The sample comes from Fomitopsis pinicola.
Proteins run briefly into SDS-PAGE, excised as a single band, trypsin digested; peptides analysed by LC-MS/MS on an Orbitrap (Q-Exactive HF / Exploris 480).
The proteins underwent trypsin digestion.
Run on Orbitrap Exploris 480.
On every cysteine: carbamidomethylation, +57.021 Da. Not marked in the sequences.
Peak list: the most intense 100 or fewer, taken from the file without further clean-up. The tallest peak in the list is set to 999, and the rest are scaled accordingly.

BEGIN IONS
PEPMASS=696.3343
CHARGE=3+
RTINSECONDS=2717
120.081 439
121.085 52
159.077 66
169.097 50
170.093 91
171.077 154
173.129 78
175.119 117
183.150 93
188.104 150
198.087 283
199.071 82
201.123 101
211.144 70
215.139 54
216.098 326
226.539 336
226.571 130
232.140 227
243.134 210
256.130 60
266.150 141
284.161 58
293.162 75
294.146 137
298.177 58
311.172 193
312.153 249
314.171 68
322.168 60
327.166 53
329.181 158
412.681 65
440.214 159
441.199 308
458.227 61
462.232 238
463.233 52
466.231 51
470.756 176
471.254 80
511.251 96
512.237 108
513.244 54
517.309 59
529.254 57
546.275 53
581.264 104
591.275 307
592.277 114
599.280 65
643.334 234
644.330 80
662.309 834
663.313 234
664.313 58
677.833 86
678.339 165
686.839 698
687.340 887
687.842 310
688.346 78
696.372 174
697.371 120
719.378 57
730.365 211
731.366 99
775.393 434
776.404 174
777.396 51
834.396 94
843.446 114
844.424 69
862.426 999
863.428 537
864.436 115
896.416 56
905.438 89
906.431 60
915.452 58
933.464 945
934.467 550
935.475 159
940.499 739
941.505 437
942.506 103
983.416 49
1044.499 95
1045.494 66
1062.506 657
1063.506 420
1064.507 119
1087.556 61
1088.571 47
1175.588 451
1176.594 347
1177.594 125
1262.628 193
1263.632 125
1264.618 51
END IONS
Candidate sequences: {"TGPAAQSADNSFPLSPHYAR": "99%"}
Mods: none
Monoisotopic mass: 2085.9868 Da
Precursor error: -2.8 ppm
Matched intensity: 18%
Protein match: Cytosolic endo-beta-N-acetylglucosaminidase TIM barrel domain-containing protein (FOMPIDRAFT_150128, S8E8Y5)
Residues: 138-157
Measured neutral mass: 2085.981 Da
Order not shown by the fragments: T1-G2, A5-S11, H17-A19
Peaks accounted for: 120.081 [F immonium] | 121.085 [F immonium M+1] | 159.077 [b2] | 175.119 [y1] | 256.130 [b3] | 322.168 [y5^2] | 327.166 [b4] | 462.232 [y8-NH3^2] | 470.756 [y8^2] | 471.254 [y8^2 M+1] | 529.254 [y4-NH3] | 546.275 [y4] | 643.334 [y5] | 730.365 [y6] | 731.366 [y6 M+1] | 843.446 [y7] | 940.499 [y8] | 941.505 [y8 M+1] | 942.506 [y8 M+2] | 983.416 [b11-NH3] | 1087.556 [y9]
Probable second peptide in the scan: QSLEASLAETEGR/2 at m/z 695.84, with 216.098 [b2] | 232.140 [y2] | 329.181 [b3] | 458.227 [b4] | 591.275 [y5] | 662.309 [y6] | 775.393 [y7] | 862.426 [y8] | 933.464 [y9] | 1062.506 [y10] | 1175.588 [y11] | 1262.628 [y12]